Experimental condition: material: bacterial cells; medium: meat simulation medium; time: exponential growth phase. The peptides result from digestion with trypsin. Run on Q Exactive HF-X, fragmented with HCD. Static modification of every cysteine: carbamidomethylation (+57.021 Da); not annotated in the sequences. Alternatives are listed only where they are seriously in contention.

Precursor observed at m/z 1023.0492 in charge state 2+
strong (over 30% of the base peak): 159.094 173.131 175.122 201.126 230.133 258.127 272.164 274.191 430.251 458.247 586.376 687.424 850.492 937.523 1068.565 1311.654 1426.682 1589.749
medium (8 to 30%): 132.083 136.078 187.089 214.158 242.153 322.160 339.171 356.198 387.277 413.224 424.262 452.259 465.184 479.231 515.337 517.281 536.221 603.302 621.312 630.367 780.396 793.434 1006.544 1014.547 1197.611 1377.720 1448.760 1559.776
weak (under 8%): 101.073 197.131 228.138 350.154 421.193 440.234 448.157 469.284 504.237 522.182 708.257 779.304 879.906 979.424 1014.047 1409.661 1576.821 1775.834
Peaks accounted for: 101.073 is a1, 136.078 is imm Y, 175.122 is y1, 214.158 is a2, 242.153 is b2, 274.191 is y2, 339.171 is b3-NH3, 356.198 is b3, 452.259 is b4-NH3, 469.284 is b4, 517.281 is y4, 630.367 is y5, 780.396 is b7-NH3, 793.434 is y6, 1006.544 is y8, 1014.047 is precursor-H2O++, 1014.547 is precursor-NH3++, 1377.720 is y11, 1448.760 is y12, 1576.821 is y13
Proposed peptide: QLNIQAEEINVYIQDVR
Assignment confidence: 99%
Not ruled out: -
Formula: C89H145N25O30
Calculated monoisotopic mass: 2044.0589 Da
Mass error: +12.2 ppm
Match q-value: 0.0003
Observed mass: 2044.084 Da
Order not shown by the fragments: Q1-L2, E7-I9, N10-V11, Q14-D15
Another precursor seems to contribute: TVAWYDNEMSYTAQLVR (2+), giving 201.126 is b2, 272.164 is b3, 387.277 is y3, 458.247 is b4, 515.337 is y4, 586.376 is y5, 621.312 is b5, 687.424 is y6, 850.492 is y7, 937.523 is y8, 979.424 is b8, 1068.565 is y9, 1197.611 is y10, 1311.654 is y11, 1426.682 is y12, 1589.749 is y13, 1775.834 is y14